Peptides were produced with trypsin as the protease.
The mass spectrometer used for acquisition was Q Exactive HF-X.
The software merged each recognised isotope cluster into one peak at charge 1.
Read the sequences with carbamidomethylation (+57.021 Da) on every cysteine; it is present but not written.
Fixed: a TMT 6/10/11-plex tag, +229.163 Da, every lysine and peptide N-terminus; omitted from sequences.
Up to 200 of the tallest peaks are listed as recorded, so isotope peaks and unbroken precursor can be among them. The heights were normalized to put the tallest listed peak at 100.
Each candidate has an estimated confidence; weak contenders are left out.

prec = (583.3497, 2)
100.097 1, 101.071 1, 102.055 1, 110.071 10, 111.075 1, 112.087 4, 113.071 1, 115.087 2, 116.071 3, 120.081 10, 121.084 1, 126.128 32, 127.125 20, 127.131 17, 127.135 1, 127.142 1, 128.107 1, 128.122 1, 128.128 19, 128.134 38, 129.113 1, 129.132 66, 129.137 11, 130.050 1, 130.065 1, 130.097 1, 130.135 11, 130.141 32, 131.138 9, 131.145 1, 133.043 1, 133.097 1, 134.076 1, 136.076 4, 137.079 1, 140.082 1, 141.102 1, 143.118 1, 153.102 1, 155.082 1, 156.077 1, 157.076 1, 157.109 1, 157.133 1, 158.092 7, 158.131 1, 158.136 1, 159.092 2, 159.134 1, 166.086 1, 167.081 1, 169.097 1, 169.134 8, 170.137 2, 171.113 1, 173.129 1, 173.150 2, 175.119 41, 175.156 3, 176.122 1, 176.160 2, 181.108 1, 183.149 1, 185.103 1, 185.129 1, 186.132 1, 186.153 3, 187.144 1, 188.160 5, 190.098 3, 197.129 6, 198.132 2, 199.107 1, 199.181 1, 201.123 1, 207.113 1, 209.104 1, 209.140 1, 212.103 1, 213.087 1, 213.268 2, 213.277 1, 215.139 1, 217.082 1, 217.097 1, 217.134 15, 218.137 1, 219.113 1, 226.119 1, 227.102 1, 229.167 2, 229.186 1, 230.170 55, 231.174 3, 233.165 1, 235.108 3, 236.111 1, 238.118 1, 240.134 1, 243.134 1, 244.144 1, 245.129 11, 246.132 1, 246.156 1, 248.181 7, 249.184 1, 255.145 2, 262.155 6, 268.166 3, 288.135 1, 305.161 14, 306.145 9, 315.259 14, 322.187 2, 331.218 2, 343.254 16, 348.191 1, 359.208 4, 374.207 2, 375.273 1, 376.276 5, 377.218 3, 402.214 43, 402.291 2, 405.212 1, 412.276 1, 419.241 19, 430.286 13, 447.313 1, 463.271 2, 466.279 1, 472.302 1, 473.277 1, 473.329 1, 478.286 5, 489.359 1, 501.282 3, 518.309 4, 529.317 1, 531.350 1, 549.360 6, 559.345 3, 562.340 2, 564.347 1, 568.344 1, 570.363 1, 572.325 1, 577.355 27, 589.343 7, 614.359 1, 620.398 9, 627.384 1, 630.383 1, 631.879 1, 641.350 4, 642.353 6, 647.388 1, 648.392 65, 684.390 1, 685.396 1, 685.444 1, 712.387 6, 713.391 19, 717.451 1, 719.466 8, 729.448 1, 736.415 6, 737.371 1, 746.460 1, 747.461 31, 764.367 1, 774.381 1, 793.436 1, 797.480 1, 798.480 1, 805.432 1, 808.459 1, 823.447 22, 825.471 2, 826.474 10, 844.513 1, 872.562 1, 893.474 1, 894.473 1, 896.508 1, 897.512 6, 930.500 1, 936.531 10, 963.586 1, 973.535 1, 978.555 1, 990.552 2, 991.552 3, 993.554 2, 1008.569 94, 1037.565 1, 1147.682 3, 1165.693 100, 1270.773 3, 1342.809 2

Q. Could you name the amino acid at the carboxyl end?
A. Arginine, symbol R.

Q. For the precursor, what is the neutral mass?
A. Multiplying (m/z − 1.00728) by 2 gives a neutral mass of 1164.685 Da.

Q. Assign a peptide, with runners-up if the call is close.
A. LSFAVPFR 99%

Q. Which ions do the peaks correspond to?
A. 175.119 is y1, 322.187 is y2, 419.241 is y3, 518.309 is y4, 589.343 is y5, 736.415 is y6, 823.447 is y7, 343.254 is b1, 430.286 is b2, 577.355 is b3, 648.392 is b4, 747.461 is b5, 844.513 is b6, 157.109 is y1-H2O, 158.092 is y1-NH3, 305.161 is y2-NH3, 402.214 is y3-NH3, 501.282 is y4-NH3, 572.325 is y5-NH3, 805.432 is y7-H2O, 412.276 is b2-H2O, 559.345 is b3-H2O, 630.383 is b4-H2O, 729.448 is b5-H2O, 315.259 is a1, 402.291 is a2, 549.360 is a3, 620.398 is a4, 719.466 is a5, 1165.693 is parent, 143.118 is internal AV-CO, 169.134 is internal VP-CO, 171.113 is internal AV, 197.129 is internal VP, 207.113 is internal SF-CO, 217.097 is internal SF-H2O, 217.134 is internal PF-CO, 219.113 is internal FA, 235.108 is internal SF, 245.129 is internal PF, 268.166 is internal AVP, 288.135 is internal SFA-H2O, 306.145 is internal SFA, 405.212 is internal SFAV, 112.087 is immonium R-NH3, 120.081 is immonium F, 129.113 is immonium R, 230.170 is tag ion, 126.128 is tag reporter, 127.125 is tag reporter, 127.131 is tag reporter, 127.135 is tag reporter, 128.122 is tag reporter, 128.128 is tag reporter, 128.134 is tag reporter, 129.132 is tag reporter, 129.137 is tag reporter, 130.135 is tag reporter, 130.141 is tag reporter, 131.138 is tag reporter, 131.145 is tag reporter, 121.084 is immonium F isotope, 170.137 is internal VP-CO isotope, 176.122 is y1 isotope, 198.132 is internal VP isotope, 218.137 is internal PF-CO isotope, 231.174 is tag ion isotope, 236.111 is internal SF isotope, 246.132 is internal PF isotope

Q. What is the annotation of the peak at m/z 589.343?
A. m/z 589.343 is assigned as y5, that is, the last 5 residues (AVPFR), charge 1+.

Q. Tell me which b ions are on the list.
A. b1, b2, b3, b4, b5 and b6.